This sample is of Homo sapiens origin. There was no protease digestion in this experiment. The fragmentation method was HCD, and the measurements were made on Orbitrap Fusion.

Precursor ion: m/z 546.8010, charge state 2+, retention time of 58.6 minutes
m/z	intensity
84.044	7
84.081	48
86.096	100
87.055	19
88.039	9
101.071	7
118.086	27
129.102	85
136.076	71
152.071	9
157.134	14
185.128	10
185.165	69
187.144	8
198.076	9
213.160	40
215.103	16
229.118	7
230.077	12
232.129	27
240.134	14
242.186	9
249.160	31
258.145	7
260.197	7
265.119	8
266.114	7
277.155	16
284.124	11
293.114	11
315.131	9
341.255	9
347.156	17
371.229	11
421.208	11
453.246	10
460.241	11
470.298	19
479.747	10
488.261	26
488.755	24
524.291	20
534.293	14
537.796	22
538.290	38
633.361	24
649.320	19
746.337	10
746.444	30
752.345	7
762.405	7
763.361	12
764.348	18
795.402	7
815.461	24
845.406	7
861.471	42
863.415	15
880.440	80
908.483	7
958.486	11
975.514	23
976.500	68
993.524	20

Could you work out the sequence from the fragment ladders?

For precursor m/z 546.8010 and charge 2+: neutral mass 1091.587 Da.

Stepping through the y ions from the C-terminus, beginning from water plus a proton (19.018):
y1 118.086: +99.068 = V
y2 232.129: +114.043 = N
y3 347.156: +115.027 = D
y4 460.241: +113.085 = L/I
y6 752.345: +292.104 = a gap, perhaps E + Y
y7 880.440: +128.095 = K
y8 993.524: +113.084 = L/I
How far from the last y ion to MH+? 99.07 = V

b series | from N-terminus | start H+ (1.007):
b2 213.160: +212.153 = a gap, perhaps L/I + V
b3 341.255: +128.095 = K
b4 470.298: +129.043 = E
b5 633.361: +163.063 = Y
b6 746.444: +113.083 = L/I
b7 861.471: +115.027 = D
b8 975.514: +114.043 = N
Interval from the last b ion to the full peptide (MH+ less H2O): 99.07 = V

The peptide matched here is VLKEYLDNV; its mass is calculated as 1091.586 Da. The steps do not tell L from I, so the letters chosen there are not shown by the ladders.

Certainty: 0.99
Peak annotations: 84.044: imm. E-H2O | 84.081: imm. K-NH3 | 86.096: imm. L/I | 87.055: imm. N | 88.039: imm. D | 118.086: y1 | 136.076: imm. Y | 185.165: a2 | 213.160: b2 | 215.103: y2-NH3 | 229.118: int(LD) | 230.077: int(DN) | 232.129: y2 | 240.134: int(KE-H2O) | 242.186: int(LK) | 249.160: int(YL-CO) | 258.145: int(KE) | 265.119: int(EY-CO) | 277.155: int(YL) | 293.114: int(EY) | 341.255: b3 | 347.156: y3 | 371.229: int(LKE) | 421.208: int(KEY) | 460.241: y4 | 470.298: b4 | 479.747: b8-NH3++ | 488.261: b8++ | 488.755: y8-NH3++ | 534.293: int(LKEY) | 537.796: parent-H2O++ | 538.290: parent-NH3++ | 633.361: b5 | 746.444: b6 | 752.345: y6 | 861.471: b7 | 863.415: y7-NH3 | 880.440: y7 | 958.486: b8-NH3 | 975.514: b8 | 976.500: y8-NH3 | 993.524: y8